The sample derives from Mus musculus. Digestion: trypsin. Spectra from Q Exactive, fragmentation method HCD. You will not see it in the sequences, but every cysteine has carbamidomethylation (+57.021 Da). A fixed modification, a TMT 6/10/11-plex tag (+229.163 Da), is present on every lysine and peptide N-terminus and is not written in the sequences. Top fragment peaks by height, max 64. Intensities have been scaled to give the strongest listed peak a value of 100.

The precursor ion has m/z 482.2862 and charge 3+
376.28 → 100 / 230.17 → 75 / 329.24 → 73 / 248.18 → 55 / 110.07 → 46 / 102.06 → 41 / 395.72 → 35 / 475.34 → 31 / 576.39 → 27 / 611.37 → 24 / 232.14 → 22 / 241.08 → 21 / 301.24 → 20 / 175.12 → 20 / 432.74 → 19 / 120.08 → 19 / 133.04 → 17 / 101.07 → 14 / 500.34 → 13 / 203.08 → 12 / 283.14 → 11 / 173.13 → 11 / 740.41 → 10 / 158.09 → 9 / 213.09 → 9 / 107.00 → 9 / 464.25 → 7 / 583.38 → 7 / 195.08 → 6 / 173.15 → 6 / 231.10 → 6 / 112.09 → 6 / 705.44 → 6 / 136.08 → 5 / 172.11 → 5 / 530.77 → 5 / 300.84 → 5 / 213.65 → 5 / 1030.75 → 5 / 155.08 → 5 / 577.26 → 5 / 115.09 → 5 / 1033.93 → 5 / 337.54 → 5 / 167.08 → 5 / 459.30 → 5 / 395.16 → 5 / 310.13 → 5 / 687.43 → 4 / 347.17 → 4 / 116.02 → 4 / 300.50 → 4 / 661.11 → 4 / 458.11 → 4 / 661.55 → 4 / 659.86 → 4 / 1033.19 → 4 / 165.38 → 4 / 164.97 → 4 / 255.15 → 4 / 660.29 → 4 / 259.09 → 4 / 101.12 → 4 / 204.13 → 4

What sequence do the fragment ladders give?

Converting the precursor at m/z 482.2862 (3+) to neutral mass gives 1443.837 Da.

y ladder, read from the C-terminal end, beginning with water plus a proton (19.018):
y1 376.28: +357.26 = K(+229.16)
y2 475.34: +99.06 = V
y3 576.39: +101.05 = T
y4 705.44: +129.05 = E
From the final y ion to the whole peptide (MH+): 739.40 = residues not identified by this step

Start at 1.007 (a proton) and follow the b series from the N-terminus:
b1 329.24: +328.23 = V with the terminal +229.16
b? 611.37: +282.13 = residues not identified by this step
b? 740.41: +129.04 = E

From these steps alone: V[gap 282.13]EETVK.

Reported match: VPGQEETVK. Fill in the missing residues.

282.13: PGQ, 282.133 by calculation
Its calculated mass is 1443.834 Da, and the precursor gives 1443.837.

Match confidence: 99%
Peaks accounted for:
101.07: Imm-Q
102.06: Imm-E
230.17: tag ion
283.14: internal PGQ
301.24: a1
329.24: b1
376.28: y1
475.34: y2
576.39: y3
583.38: a4
611.37: b4
687.43: y4-H2O
705.44: y4
740.41: b5